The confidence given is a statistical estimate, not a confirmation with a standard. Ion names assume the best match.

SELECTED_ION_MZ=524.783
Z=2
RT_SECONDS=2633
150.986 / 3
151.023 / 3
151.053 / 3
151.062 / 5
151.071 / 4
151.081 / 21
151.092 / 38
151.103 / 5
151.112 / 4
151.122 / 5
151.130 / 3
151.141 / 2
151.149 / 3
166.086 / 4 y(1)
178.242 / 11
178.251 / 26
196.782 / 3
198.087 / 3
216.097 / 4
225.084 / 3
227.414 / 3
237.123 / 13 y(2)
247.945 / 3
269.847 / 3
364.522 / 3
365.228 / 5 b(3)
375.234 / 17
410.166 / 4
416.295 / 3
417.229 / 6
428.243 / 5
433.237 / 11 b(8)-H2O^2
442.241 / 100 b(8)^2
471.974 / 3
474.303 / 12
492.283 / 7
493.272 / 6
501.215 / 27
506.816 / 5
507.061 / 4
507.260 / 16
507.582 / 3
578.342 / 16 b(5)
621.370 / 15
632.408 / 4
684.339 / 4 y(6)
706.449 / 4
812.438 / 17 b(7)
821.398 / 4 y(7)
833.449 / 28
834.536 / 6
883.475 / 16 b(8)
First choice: KVHNVSFAF (0.99)
Modifications: none
Matched intensity: 36%
Bond coverage: 5 of 8
Neutral mass: 1047.551 Da
Residues whose order the peaks leave open: K1-V2, N4-V5, S6-F7

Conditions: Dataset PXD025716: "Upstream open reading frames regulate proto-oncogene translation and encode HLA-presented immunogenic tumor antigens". Sample: Homo sapiens. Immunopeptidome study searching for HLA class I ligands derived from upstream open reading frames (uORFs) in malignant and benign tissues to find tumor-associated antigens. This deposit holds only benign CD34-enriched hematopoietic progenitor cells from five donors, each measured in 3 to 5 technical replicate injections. Sample details: material: CD34-enriched hematopoietic progenitor cells from mobilized blood; clinical group: benign (no hematological malignancy); extract: HLA class I peptides (W6/32 immunoaffinity); method: nano-LC-MS/MS, Orbitrap Fusion Lumos, CID, positive. No enzymatic digestion preceded the measurement of these peptides. Fragmentation technique: CID.